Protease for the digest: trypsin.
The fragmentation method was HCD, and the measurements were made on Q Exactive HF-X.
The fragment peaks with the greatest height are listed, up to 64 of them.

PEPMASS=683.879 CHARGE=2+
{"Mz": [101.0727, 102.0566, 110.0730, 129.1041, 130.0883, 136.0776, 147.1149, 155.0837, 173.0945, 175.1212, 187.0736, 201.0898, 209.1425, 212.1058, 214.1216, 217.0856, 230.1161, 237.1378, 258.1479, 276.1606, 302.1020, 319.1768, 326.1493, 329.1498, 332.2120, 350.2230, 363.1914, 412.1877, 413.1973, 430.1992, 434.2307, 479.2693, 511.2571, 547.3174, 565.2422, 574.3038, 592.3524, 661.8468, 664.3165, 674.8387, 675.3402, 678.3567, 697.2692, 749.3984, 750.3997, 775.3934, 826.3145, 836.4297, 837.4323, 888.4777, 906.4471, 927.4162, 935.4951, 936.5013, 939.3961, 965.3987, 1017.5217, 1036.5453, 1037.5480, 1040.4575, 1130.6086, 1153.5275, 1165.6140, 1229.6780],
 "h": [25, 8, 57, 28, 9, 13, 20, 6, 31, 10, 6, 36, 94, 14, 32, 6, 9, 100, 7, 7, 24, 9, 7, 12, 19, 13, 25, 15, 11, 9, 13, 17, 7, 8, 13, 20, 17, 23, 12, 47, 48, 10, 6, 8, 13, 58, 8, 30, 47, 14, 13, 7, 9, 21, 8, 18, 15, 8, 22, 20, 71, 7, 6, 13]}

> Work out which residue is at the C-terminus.
K = lysine.

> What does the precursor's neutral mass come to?
The calculation (m/z − 1.00728) × 2 returns 1365.743 Da.

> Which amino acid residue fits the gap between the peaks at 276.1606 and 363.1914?
A difference of 87.0308 is observed; it matches serine (S), residue mass 87.0320.

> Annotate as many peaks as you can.
b2 237.14
a2 209.14
y10 1130.61
y7 775.39
imm. H 110.07
y1-H2O 129.10
y3 363.19
y1 147.11
b3-H2O 332.21
b4 479.27
b5 592.35
y9 1017.52
y8 888.48
b3 350.22
y11 1229.68
y1-NH3 130.09
imm. E 102.06
y2 276.16
y2-H2O 258.15
int(SE) 217.09

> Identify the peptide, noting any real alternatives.
HVIEIPLSDSEK
Probability correct: 90%
Probable co-eluting peptide: AEQTVSAMLASEK, 2+, precursor 682.85. Ions: b2 201.09, b3 329.15, b4 430.20, y4 434.23, y5 547.32, y6 678.36, y7 749.40, y8 836.43, y9 935.50, y10 1036.55